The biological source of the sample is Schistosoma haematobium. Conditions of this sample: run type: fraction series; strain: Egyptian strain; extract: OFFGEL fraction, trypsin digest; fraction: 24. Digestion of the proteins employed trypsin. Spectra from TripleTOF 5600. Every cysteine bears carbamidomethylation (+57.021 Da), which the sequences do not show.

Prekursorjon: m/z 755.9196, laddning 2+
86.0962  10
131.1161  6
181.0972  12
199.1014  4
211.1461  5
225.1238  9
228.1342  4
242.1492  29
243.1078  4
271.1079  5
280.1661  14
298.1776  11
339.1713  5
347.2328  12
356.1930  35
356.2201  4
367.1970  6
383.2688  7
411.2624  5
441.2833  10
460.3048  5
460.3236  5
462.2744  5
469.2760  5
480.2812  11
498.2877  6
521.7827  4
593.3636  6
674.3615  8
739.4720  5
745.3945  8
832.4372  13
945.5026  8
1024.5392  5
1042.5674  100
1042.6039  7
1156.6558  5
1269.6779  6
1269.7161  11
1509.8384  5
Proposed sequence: LQNLPISANASNIR
How sure: firm
Modifications: none | Molecular formula: C64H111N21O21 | Monoisotopic mass: 1509.8263 Da | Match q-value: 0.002 | Neutral mass: 1509.825 Da
Labelled peaks:
674.3615: y6
745.3945: y7
832.4372: y8
945.5026: y9
1042.5674: y10
521.7827: y10^2
1269.6779: y12
242.1492: b2
356.1930: b3
469.2760: b4
1024.5392: y10-H2O
225.1238: b2-NH3
339.1713: b3-NH3
441.2833: a4
228.1342: internal NL
243.1078: internal QN
280.1661: internal PIS-H2O
298.1776: internal PIS
411.2624: internal LPIS
86.0962: imm. L/I